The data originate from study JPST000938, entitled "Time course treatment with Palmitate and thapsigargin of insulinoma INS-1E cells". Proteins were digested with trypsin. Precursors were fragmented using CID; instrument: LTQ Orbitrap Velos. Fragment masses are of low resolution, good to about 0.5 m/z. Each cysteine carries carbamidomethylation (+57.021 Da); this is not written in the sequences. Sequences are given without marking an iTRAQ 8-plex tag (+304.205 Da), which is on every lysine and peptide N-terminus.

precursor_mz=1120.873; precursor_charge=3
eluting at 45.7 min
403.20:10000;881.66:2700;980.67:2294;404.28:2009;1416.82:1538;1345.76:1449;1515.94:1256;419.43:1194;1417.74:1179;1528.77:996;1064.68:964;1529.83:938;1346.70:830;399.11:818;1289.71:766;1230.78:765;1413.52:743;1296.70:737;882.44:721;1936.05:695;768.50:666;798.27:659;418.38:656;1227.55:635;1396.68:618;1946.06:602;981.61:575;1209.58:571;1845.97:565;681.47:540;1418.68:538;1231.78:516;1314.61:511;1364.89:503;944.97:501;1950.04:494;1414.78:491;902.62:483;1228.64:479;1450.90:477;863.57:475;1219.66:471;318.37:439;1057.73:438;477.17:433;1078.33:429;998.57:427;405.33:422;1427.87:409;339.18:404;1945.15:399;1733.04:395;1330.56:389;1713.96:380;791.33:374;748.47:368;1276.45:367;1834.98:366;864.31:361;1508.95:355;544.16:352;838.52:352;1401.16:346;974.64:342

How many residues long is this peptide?
27 amino acid residues.

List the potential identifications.
LSNEDNSYSVDTSEVADLHVISYDVER (firm)

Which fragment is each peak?
403.20,y3
404.28,y3 isotope
418.38,b1
681.47,y5
748.47,b4
768.50,y6
881.66,y7
974.64,y17++
980.67,y8
981.61,y8 isotope
1064.68,b7
1209.58,b8-H2O
1227.55,b8
1228.64,b8 isotope
1230.78,y10
1231.78,y10 isotope
1296.70,b9-H2O
1314.61,b9
1345.76,y11
1346.70,y11 isotope
1396.68,b10-NH3
1416.82,y12
1417.74,y12 isotope
1515.94,y13
1528.77,b11
1529.83,b11 isotope
1713.96,y15-H2O
1845.97,b14
1945.15,b15

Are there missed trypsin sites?
No, none.

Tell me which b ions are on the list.
b1, b4, b7, b8, b9, b11, b14 and b15.

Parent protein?
Ring finger protein 213 (Rnf213, A0A8I6AKP6, Rattus norvegicus), residues 4854 to 4880 (other genes whose proteins hold it: 1).